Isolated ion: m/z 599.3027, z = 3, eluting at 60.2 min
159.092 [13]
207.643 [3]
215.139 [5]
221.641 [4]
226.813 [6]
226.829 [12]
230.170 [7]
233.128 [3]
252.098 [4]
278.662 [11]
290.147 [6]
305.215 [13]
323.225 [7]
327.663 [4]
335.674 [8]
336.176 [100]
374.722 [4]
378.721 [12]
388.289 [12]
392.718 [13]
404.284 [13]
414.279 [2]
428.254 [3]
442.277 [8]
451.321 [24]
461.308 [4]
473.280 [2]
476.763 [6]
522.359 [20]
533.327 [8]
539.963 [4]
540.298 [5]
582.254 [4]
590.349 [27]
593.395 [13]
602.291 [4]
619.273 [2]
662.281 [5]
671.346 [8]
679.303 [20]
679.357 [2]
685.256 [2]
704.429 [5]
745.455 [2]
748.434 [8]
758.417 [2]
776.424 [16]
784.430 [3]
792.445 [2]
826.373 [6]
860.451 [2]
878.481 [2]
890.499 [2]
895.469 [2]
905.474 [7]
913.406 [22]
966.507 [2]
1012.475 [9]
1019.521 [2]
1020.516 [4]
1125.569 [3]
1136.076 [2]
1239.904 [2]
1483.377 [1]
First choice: (tmtpro)-HNDLVSFPYEDR, probability 0.99
Elemental formula: C74[13C]7H119N19[15N]2O25; Bond coverage: 9 of 11; Protein: UDP-N-acetylenolpyruvoylglucosamine reductase (murB, P61433); Taxon: Bdellovibrio bacteriovorus; Order not shown by the fragments: Y9-E10, D11-R12
Interpreted peaks: {"290.147": "y2", "582.254": "y4", "679.303": "y5", "826.373": "y6", "913.406": "y7", "1012.475": "y8", "1125.569": "y9", "442.277": "b1", "221.641": "b1++", "278.662": "b2++", "671.346": "b3", "336.176": "b3++", "784.430": "b4", "392.718": "b4++", "662.281": "y5-NH3", "327.663": "b3-NH3++", "476.763": "b6-H2O++", "414.279": "a1", "305.215": "intact tag"}

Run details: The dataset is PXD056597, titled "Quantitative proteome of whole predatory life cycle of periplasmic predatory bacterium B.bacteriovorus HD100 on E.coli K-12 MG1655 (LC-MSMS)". Sample from Bdellovibrio bacteriovorus HD100. Sample details: strain: HD100 and K-12 MG1655; material: cell pellet; genotype: wild type; medium: Ca/HEPES buffer. The peptides result from digestion with trypsin. Mass spectrometer used: Orbitrap Fusion Lumos.